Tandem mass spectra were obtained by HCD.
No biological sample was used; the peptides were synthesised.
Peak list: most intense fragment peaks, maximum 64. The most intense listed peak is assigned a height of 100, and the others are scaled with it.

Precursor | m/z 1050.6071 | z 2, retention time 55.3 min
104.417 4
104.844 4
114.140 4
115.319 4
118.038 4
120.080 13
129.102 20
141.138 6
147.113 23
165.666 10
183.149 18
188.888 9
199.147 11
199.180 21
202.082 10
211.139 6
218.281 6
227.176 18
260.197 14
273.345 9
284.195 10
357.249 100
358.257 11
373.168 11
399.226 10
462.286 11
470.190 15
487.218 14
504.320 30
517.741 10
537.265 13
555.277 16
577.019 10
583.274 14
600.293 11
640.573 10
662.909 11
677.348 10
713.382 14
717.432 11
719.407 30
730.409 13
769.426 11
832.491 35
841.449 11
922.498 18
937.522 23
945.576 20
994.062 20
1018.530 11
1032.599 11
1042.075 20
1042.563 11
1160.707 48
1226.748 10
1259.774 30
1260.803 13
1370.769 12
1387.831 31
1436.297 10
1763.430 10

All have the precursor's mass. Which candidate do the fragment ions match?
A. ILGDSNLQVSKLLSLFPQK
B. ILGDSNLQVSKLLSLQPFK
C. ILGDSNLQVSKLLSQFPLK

Option C, ILGDSNLQVSKLLSQFPLK. Matched b and y fragment ions: 15 for A, 15 for B and 18 for C.

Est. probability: 99%
Peak identities: 120.08 imm. F, 129.10 y1-H2O, 147.11 y1, 199.18 a2, 202.08 internal-SN, 227.18 b2, 260.20 y2, 284.20 b3, 357.25 y3, 399.23 b4, 504.32 y4, 583.27 b6-NH3, 600.29 b6, 713.38 b7, 719.41 y6, 832.49 y7, 841.45 b8, 922.50 b9-H2O, 937.52 y17^2, 945.58 y8, 994.06 y18^2, 1160.71 y10, 1259.77 y11, 1387.83 y12